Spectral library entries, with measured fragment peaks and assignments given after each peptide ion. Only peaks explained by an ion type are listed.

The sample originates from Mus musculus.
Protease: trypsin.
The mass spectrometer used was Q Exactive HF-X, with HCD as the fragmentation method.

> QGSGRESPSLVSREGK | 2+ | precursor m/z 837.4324
129.102, 28 [y1-H2O]; 204.136, 11 [y2]; 486.245, 21 [b5]; 576.313, 22 [y5]; 615.290, 37 [b6]
671.349, 29 [b13 2+]; 671.851, 32 [b13 2+ iso1]; 675.389, 13 [y6]; 735.875, 45 [b14 2+]; 736.367, 48 [y14-NH3 2+]
755.865, 19 [b15-NH3 2+]; 764.380, 68 [b15 2+]; 828.427, 538 [precursor-H2O 2+]; 828.921, 999 [precursor-NH3 2+]; 972.546, 33 [y9]
1059.572, 42 [y10]
How sure: high, 99%

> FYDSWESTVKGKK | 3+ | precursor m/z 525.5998
120.081, 999 [F immonium]; 129.102, 865 [y1-H2O]; 130.086, 130 [y1-NH3]; 136.076, 657 [Y immonium]; 147.113, 174 [y1]
159.092, 335 [W immonium]; 201.123, 49 [int TV]; 246.122, 69 [int SW-CO]; 274.118, 67 [int SW]; 279.096, 61 [int YD]
283.144, 566 [a2]; 311.138, 73 [b2]; 314.220, 62 [y3-H2O]; 316.129, 49 [int WE]; 332.229, 94 [y3]
460.323, 74 [y4]; 523.285, 53 [y9-NH3 2+]; 531.800, 76 [y9 2+]; 575.317, 150 [y10 2+]; 623.827, 83 [y11-H2O 2+]
632.830, 328 [y11 2+]; 660.440, 64 [y6]; 714.358, 150 [y12 2+]; 747.474, 257 [y7]; 858.495, 52 [y8-H2O]
876.512, 233 [y8]; 1062.589, 49 [y9]
How sure: high, 99%

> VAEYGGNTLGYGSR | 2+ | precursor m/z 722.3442
102.055, 113 [E immonium]; 136.076, 224 [Y immonium]; 143.118, 368 [a2]; 171.113, 710 [b2]; 173.092, 58 [int AE-CO]
175.119, 74 [y1]; 201.087, 143 [int AE]; 216.098, 58 [int NT]; 300.155, 421 [b3]; 319.172, 190 [y3]
482.235, 119 [y4]; 539.258, 472 [y5]; 572.772, 60 [y11 2+]; 652.340, 231 [y6]; 691.311, 51 [b7]
753.389, 176 [y7]; 867.430, 141 [y8]; 924.456, 314 [y9]; 964.452, 62 [y10-NH3]; 981.475, 999 [y10]
1127.517, 72 [y11-NH3]; 1144.538, 586 [y11]; 1273.578, 197 [y12]
How sure: high, 99%